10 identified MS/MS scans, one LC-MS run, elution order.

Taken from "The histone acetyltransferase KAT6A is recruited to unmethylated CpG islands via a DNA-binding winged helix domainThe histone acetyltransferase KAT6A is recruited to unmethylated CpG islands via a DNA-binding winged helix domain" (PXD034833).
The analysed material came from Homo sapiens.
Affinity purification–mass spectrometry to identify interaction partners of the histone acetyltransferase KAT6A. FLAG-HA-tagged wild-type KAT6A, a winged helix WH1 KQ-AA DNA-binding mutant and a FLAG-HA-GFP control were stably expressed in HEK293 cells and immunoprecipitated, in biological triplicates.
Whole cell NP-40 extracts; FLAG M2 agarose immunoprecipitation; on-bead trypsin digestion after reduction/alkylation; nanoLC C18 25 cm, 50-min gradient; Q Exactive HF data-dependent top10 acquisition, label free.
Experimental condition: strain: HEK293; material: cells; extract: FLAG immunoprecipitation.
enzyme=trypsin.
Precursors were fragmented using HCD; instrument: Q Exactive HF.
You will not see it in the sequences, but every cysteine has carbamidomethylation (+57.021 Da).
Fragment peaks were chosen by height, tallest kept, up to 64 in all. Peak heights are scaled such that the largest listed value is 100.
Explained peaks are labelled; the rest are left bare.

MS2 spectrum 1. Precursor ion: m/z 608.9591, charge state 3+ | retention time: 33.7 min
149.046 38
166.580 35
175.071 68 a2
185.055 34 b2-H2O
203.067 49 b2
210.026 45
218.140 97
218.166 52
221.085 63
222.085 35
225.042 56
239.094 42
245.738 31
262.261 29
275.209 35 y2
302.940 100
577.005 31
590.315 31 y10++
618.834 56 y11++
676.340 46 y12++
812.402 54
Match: DSDGVDGFEAEGKKDKK
Confidence: probable, 90%

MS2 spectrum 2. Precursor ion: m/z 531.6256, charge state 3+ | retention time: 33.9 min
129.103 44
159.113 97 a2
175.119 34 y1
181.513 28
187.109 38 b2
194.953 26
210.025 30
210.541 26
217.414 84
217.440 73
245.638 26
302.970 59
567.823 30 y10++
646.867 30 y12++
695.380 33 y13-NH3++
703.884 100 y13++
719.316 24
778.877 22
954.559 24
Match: SVNSAGLHTVQRAPR
Confidence: probable, 90%

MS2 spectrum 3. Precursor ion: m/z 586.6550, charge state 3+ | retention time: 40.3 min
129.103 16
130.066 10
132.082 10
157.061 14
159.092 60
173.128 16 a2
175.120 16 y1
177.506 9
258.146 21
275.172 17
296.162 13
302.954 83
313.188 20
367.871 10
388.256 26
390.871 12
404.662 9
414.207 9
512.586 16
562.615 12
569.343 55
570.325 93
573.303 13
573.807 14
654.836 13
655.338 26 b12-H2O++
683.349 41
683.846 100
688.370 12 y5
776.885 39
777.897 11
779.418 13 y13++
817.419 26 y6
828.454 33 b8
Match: SLSRPSSLIEQEKQR
Confidence: probable, 90%

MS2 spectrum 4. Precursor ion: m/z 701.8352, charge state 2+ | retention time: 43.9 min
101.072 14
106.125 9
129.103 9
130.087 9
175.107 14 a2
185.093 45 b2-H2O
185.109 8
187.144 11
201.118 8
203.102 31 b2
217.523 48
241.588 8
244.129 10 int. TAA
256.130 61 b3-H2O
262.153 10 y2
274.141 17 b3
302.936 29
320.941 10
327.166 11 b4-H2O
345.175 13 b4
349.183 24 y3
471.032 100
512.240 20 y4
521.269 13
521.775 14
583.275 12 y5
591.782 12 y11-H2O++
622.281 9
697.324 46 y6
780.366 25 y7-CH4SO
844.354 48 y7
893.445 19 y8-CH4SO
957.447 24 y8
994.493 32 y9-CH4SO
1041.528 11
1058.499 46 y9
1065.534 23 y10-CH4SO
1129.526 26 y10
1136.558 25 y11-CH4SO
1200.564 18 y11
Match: TTAATLM[Oxidation]NAYSSR
Confidence: secure, 99%

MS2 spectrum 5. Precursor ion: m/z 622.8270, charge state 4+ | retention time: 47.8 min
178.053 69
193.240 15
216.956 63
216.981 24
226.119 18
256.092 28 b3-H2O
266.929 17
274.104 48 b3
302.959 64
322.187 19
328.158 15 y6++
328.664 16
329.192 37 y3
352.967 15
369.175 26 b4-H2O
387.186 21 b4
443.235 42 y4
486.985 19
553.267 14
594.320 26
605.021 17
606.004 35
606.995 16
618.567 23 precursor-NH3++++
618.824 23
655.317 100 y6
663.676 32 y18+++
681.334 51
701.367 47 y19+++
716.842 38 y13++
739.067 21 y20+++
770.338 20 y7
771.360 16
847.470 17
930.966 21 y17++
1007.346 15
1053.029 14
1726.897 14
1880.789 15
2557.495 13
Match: DGTILKVSNKGLNSYKDPDNPGR
Confidence: probable, 90%

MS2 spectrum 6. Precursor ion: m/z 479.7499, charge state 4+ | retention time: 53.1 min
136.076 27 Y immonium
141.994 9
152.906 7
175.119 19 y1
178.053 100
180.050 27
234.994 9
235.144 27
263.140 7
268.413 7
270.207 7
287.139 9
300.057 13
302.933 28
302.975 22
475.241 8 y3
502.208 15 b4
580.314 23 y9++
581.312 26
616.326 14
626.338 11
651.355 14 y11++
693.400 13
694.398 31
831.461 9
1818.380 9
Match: CLNNLAASQLKLDHYR
Confidence: probable, 90%

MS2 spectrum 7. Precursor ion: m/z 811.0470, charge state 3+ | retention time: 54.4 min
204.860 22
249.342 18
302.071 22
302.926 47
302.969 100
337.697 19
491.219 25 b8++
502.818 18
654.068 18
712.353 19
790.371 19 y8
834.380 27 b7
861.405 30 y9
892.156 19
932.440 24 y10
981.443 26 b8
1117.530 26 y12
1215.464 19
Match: RFSADEQFFSVGQAASSSAHSSK
Confidence: probable, 90%

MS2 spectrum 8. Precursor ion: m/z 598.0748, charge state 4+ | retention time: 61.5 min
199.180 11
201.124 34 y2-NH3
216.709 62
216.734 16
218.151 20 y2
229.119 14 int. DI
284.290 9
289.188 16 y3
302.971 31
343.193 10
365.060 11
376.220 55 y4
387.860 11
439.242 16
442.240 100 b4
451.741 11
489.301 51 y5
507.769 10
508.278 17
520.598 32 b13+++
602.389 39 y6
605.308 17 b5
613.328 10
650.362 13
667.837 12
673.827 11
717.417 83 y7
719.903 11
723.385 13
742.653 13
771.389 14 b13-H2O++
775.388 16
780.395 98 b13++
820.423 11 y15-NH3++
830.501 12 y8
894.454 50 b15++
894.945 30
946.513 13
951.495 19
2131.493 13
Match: RIGDYKVKYGYTDIDLLSAAK
Confidence: probable, 90%

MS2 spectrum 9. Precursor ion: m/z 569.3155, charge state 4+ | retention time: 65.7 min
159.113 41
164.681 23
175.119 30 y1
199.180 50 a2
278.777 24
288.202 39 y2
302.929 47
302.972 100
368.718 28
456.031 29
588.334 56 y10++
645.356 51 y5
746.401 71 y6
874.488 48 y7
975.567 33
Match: LLKLEMENQSLTKTVEELR
Confidence: probable, 90%

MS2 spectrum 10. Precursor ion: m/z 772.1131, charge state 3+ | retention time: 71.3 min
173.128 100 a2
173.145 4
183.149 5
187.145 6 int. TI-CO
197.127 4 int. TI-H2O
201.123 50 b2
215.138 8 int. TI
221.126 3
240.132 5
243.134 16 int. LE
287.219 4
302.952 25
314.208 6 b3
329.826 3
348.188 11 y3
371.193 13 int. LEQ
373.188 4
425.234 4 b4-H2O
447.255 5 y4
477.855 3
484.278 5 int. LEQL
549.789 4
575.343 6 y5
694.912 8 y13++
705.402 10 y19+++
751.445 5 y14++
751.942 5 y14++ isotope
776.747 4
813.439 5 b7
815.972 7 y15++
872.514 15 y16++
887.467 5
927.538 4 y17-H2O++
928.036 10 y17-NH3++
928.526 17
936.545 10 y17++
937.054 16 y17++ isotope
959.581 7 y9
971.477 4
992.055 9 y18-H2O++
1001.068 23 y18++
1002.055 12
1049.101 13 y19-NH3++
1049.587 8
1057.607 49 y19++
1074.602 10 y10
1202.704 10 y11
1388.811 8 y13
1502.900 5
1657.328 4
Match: TVLEQLELSVKDGTILKVSNK
Confidence: secure, 99%